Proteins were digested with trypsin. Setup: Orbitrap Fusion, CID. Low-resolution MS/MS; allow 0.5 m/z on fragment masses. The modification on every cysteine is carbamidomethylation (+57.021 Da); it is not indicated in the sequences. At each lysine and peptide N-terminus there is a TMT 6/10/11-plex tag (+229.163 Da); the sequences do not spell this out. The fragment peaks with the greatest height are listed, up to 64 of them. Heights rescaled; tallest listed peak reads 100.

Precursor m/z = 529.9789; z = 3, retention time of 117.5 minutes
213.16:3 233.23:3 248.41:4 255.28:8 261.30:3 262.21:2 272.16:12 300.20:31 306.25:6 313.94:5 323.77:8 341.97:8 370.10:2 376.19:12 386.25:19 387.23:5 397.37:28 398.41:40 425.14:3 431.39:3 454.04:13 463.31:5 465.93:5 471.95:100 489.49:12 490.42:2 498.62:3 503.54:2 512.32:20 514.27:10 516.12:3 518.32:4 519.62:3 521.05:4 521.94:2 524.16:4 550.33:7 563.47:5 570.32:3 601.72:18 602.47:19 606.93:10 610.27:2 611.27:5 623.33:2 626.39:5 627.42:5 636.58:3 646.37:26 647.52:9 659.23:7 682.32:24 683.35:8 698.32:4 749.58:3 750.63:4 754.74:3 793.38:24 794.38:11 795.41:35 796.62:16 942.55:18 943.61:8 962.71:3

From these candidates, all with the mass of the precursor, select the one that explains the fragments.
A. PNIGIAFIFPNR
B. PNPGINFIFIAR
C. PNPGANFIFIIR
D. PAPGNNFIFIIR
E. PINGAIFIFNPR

Answer E: PINGAIFIFNPR. Matched b and y ions per candidate: 9 for A, 0 for B, 0 for C, 2 for D and 12 for E.

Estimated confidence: 0.99
Peak assignments:
mz,ion
272.16,y(2)+
386.25,y(3)+
646.37,y(5)+
793.38,y(6)+
397.37,y(6)++
454.04,y(7)++
489.49,y(8)++
611.27,b(4)+
682.32,b(5)+
795.41,b(6)+
398.41,b(6)++
942.55,b(7)+
471.95,b(7)++
601.72,b(9)++
387.23,y(3)+ isotope
647.52,y(5)+ isotope
683.35,b(5)+ isotope
794.38,y(6)+ isotope
943.61,b(7)+ isotope